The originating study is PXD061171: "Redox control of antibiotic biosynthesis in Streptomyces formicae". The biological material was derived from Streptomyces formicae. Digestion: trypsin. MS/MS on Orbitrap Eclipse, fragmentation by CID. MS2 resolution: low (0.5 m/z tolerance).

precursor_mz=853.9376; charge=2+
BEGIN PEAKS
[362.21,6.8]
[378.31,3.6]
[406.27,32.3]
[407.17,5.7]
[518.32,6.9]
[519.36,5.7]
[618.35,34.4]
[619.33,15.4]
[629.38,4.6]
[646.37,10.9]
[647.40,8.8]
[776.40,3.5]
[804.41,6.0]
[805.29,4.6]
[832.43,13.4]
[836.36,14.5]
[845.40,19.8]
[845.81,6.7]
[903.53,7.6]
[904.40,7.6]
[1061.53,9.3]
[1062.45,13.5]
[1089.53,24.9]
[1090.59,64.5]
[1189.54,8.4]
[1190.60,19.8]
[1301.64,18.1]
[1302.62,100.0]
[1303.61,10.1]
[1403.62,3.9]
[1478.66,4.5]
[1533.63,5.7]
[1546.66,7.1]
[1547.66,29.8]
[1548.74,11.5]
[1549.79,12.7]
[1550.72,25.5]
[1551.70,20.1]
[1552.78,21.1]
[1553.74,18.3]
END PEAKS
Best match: [+304.2071]-TPDGEQEQPFVR
P(correct): 90%
PTMs: a TMTpro tag on the N-terminus
Formula: C68[13C]7H116N18[15N]2O25
Monoisotopic mass: 1705.8596 Da
Mass error: +0.6 ppm
Matched intensity: 30%
Bond coverage: 5 of 11
Observed mass: 1705.861 Da
Peak assignments: 618.35 -> b3; 406.27 -> b1; 1089.53 -> y9; 1301.64 -> y11; 619.33 -> b3 isotope; 646.37 -> y5; 1061.53 -> b7; 1189.54 -> b8; 903.53 -> y7; 518.32 -> y4; 804.41 -> b5; 407.17 -> b1 isotope; 629.38 -> y5-NH3; 378.31 -> a1; 776.40 -> a5